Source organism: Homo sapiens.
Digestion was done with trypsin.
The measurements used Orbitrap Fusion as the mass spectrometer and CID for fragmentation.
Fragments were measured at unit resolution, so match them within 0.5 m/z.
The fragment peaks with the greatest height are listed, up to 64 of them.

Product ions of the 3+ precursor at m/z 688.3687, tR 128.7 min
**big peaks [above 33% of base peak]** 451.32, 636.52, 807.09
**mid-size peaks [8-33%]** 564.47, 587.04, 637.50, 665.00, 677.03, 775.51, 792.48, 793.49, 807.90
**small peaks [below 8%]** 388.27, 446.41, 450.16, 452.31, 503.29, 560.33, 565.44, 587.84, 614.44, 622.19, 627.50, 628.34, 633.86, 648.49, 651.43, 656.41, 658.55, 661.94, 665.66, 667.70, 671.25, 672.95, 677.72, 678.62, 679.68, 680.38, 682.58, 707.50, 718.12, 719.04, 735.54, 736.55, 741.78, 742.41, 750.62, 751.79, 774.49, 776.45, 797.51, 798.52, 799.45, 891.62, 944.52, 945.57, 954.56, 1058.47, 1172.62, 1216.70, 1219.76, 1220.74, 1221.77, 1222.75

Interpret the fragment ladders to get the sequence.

The precursor is at m/z 688.3687, its charge is 3+, and its neutral mass is 2062.084 Da.

Take water plus a proton (19.018) as the start and read the y series from the C-terminus:
y1 451.32: +432.30 = K(+304.21)
y2 564.47: +113.15 = L/I
y3 678.62: +114.15 = N
y4 735.54: +56.92 = G
y5 792.48: +56.94 = G
y6 891.62: +99.14 = V
Gap from the last y ion to MH+: 1171.47 = an unresolved gap

b series, N-terminal residue first, counted from a proton (1.007):
b(n) 797.51: +796.50 = an unresolved gap
b(n) 944.52: +147.01 = F
b(n) 1058.47: +113.95 = N
b(n) 1172.62: +114.15 = N

The steps fix [gap 796.50]FNNVGGNLK(+304.21), where a mass stands for residues that they leave open. I and L are not distinguished.

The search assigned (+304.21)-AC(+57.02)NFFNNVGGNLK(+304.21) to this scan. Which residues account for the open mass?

(+304.21)-AC(+57.02)NF weighs 796.386, for the gap of 796.50.
Peptide mass: 2062.092 Da (calculated).

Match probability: 0.99
Explained peaks: 446.41 y6²⁺; 451.32 y1; 452.31 y1 13C; 560.33 y8²⁺; 564.47 y2; 565.44 y2 13C; 587.04 b7²⁺; 636.52 b8²⁺; 665.00 b9²⁺; 678.62 y3; 735.54 y4; 750.62 b11²⁺; 774.49 y5-H2O; 775.51 y5-NH3; 776.45 y5-NH3 13C; 792.48 y5; 793.49 y5 13C; 797.51 b4; 807.09 b12²⁺; 891.62 y6; 944.52 b5; 945.57 b5 13C; 1058.47 b6; 1172.62 b7